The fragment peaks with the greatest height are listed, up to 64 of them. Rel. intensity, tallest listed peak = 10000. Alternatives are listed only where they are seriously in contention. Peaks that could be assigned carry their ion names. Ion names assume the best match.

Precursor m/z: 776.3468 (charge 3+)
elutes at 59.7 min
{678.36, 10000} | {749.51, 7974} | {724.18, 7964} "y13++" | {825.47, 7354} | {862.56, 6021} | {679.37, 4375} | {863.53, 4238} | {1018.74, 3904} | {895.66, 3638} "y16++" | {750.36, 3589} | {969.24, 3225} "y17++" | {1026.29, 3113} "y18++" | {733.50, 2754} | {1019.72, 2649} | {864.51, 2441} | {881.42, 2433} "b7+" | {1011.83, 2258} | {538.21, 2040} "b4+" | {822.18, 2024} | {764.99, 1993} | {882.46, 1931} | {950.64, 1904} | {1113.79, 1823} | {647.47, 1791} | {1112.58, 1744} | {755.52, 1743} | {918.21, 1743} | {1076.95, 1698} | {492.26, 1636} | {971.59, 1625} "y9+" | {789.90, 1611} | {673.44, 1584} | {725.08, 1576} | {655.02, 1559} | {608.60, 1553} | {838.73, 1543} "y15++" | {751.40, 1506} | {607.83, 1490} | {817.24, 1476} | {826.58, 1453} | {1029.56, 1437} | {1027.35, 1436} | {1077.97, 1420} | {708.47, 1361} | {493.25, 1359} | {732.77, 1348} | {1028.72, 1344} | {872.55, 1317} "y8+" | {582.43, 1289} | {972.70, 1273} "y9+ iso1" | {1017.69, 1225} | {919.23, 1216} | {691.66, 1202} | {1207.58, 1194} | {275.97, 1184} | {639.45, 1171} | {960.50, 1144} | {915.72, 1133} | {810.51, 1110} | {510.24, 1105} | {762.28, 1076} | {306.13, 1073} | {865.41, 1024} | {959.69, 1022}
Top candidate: M[Oxidation]ENFNNDPFAC[Carbamidomethyl]VDHVGFAVK (highly likely)
Mods: oxidation on M1 and carbamidomethylation on C11
Theoretical neutral mass: 2326.0147 Da
Mass error: +1.7 ppm
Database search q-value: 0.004
Source protein: Methylmalonyl-CoA epimerase (H641_01898, U1FEA6)
Location: 1-20
Protein's organism: Cutibacterium granulosum
Observed mass: 2326.019 Da
Order not shown by the fragments: M1-E2, N6-D7, P8-C11, D13-K20

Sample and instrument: organism=Cutibacterium granulosum DSM 20700. The enzyme used for digestion was trypsin. The fragmentation method was CID, and the measurements were made on Orbitrap Fusion Lumos. Expect fragment mass errors of up to 0.5 m/z.